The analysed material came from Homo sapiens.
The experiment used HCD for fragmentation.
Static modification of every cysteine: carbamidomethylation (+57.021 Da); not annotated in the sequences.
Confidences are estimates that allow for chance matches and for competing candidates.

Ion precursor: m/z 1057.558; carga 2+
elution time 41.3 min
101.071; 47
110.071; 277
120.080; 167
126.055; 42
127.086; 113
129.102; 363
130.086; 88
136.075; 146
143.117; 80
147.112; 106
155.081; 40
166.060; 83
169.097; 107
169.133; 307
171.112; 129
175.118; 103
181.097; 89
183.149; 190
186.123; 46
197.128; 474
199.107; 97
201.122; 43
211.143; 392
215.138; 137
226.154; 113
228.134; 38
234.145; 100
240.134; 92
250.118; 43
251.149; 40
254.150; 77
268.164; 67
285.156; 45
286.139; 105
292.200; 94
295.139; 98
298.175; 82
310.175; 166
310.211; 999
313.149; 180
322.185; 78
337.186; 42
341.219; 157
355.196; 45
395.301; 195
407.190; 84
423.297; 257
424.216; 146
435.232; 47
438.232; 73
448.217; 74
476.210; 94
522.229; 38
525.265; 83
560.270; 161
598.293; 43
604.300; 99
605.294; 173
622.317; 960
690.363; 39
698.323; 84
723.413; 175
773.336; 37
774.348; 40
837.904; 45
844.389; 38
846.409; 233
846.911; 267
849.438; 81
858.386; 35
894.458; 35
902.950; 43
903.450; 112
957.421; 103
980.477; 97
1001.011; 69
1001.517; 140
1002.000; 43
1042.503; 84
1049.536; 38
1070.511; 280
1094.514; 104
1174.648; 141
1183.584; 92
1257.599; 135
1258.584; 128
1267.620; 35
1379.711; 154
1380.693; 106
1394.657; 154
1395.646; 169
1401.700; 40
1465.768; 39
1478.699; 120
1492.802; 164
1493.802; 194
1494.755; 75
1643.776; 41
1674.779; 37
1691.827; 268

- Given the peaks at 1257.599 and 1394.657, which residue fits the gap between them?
  Delta = 137.058; match: histidine (H) (residue mass 137.059).

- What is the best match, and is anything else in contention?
  IPVLPTVHYNMGGIPTNYK - 0.99

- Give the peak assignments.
  110.071 imm. H, 129.102 y1-H2O, 130.086 y1-NH3, 136.075 imm. Y, 143.117 internal GI-CO, 147.112 y1, 169.133 internal PV-CO, 171.112 internal GI, 181.097 internal PT-H2O, 183.149 a2, 197.128 internal PV, 199.107 internal PT, 201.122 internal TV, 211.143 b2, 228.134 internal GGI, 268.164 internal GIP, 292.200 b3-H2O, 295.139 internal PTN-H2O, 298.175 internal PTV, 310.175 y2, 310.211 b3, 313.149 internal PTN, 395.301 a4, 407.190 y3-NH3, 423.297 b4, 424.216 y3, 435.232 internal PTVH, 476.210 internal PTNY, 525.265 y4, 598.293 internal PTVHY, 604.300 y5-H2O, 605.294 y5-NH3, 622.317 y5, 690.363 b13^2+, 837.904 y15-NH3^2+, 846.409 y15^2+, 846.911 y15^2+ iso1, 849.438 y8, 894.458 b17-NH3^2+, 902.950 y16^2+, 980.477 y9, 1001.011 y18^2+, 1001.517 y18^2+ iso1, 1094.514 y10, 1257.599 y11, 1379.711 b13, 1394.657 y12, 1492.802 b14, 1493.802 b14 iso1, 1674.779 y15-NH3, 1691.827 y15